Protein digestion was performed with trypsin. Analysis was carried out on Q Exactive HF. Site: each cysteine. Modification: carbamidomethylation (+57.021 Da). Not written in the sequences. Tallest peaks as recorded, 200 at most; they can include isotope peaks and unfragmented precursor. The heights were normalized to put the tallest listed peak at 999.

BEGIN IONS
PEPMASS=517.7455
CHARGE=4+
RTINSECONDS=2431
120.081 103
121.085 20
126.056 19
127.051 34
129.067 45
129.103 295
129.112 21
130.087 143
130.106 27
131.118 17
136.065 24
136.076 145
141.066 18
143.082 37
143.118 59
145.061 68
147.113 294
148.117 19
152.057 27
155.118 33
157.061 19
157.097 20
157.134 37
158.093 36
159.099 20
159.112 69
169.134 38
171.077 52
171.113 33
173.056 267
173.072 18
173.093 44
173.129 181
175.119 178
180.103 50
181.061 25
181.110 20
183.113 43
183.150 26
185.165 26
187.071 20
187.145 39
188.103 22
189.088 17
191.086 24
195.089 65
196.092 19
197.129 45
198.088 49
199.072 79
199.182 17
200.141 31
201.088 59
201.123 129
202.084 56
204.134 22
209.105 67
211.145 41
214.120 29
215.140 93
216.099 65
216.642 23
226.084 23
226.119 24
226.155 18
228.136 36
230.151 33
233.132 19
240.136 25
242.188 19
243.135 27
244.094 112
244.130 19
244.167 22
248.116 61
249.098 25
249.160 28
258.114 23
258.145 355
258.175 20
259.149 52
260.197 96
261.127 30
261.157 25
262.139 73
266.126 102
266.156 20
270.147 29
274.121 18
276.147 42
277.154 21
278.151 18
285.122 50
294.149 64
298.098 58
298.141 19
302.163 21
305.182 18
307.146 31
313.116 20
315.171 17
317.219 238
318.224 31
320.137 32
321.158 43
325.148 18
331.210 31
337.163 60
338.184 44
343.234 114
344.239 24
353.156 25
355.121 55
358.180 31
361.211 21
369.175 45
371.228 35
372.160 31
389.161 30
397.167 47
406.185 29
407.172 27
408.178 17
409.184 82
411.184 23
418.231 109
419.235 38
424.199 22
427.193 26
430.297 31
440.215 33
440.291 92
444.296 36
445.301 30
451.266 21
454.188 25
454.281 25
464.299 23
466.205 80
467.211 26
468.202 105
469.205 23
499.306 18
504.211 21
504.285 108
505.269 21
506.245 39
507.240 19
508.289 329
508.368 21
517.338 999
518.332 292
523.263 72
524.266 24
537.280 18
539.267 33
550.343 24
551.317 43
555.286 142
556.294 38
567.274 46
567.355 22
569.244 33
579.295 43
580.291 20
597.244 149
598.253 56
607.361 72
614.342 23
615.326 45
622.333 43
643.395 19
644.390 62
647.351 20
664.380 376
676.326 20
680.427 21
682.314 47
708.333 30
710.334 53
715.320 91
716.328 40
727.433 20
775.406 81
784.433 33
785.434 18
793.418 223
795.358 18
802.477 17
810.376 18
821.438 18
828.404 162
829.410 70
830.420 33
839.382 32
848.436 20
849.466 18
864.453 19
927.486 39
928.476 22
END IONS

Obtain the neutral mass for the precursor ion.
M = (m/z − 1.00728) × 4 = 2066.953 Da.

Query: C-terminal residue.
Lysine, K.

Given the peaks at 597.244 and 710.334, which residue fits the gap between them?
The observed gap, 113.090, agrees with the residue mass of leucine or isoleucine (L/I), 113.084.

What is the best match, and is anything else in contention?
{"MGAHAEIESNTVLCHGVDK": "secure, 99%"}

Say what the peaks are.
129.103 [y(1)-H2O] | 147.113 [y(1)] | 828.404 [y(7)] | 597.244 [b(6)] | 130.087 [y(1)-NH3] | 555.286 [y(5)] | 418.231 [y(4)] | 468.202 [b(5)] | 715.320 [y(6)] | 262.139 [y(2)] | 829.410 [y(7)+i] | 710.334 [b(7)] | 397.167 [b(4)] | 716.328 [y(6)+i] | 927.486 [y(8)] | 506.245 [y(9)-NH3^2] | 556.294 [y(5)+i] | 419.235 [y(4)+i] | 830.420 [y(7)+2i] | 839.382 [b(8)] | 406.185 [y(7)-NH3^2] | 130.106 [y(1)-H2O+i] | 469.205 [b(5)+i] | 411.184 [b(8)-H2O^2] | 361.211 [y(3)] | 181.110 [y(3)^2] | 244.130 [y(2)-H2O] | 148.117 [y(1)+i] | 537.280 [y(5)-H2O] | 278.151 [y(5)^2]
Another precursor seems to contribute: QHSAVVQAVQPLM[Oxidation]K (3+, m/z 517.95): 266.126 [b(2)] | 294.149 [y(2)] | 353.156 [b(3)] | 504.285 [y(4)] | 523.263 [b(5)] | 622.333 [b(6)]